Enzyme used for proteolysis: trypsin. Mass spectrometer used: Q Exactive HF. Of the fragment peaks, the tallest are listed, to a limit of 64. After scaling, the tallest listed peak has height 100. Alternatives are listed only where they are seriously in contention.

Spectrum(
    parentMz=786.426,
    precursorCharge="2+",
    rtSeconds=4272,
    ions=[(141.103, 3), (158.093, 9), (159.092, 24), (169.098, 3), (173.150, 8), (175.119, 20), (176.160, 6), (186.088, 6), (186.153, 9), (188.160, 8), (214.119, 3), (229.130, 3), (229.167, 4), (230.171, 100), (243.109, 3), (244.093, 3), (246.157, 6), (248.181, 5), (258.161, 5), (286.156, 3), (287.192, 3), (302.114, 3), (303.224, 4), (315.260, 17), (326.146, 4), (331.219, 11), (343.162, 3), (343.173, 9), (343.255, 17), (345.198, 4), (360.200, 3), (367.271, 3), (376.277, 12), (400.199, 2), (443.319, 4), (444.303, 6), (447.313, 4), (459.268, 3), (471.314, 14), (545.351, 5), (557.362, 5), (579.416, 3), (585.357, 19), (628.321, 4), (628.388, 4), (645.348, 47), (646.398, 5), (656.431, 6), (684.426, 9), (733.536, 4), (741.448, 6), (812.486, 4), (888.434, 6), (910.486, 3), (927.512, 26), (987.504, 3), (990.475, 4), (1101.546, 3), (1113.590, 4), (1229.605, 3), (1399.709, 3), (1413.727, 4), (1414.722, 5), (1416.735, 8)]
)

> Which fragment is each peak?
175.119 (y1); 246.157 (y2); 360.200 (y3); 459.268 (y4); 645.348 (y5); 888.434 (y8); 987.504 (y9); 1101.546 (y10); 1229.605 (y11); 343.255 (b1); 471.314 (b2); 585.357 (b3); 684.426 (b4); 741.448 (b5); 812.486 (b6); 927.512 (b7); 1113.590 (b8); 158.093 (y1-NH3); 229.130 (y2-NH3); 343.173 (y3-NH3); 628.321 (y5-NH3); 910.486 (b7-NH3); 315.260 (a1); 443.319 (a2); 557.362 (a3); 656.431 (a4); 186.088 (internal-NA); 214.119 (internal-NV); 243.109 (internal-QN); 244.093 (internal-GAD); 258.161 (internal-WV-CO); 286.156 (internal-WV); 302.114 (internal-DW); 343.162 (internal-VGAD); 400.199 (internal-WVN); 159.092 (immonium W); 230.171 (whole tag)

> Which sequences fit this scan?
- (+229.16)-LQNVGADWVNAR, probability 0.99

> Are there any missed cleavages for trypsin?
Count: 0.

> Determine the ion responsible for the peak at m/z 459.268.
At m/z 459.268: y4, corresponding to the last 4 residues (VNAR), charge 1+.

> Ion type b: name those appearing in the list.
b1, b2, b3, b4, b5, b6, b7 and b8.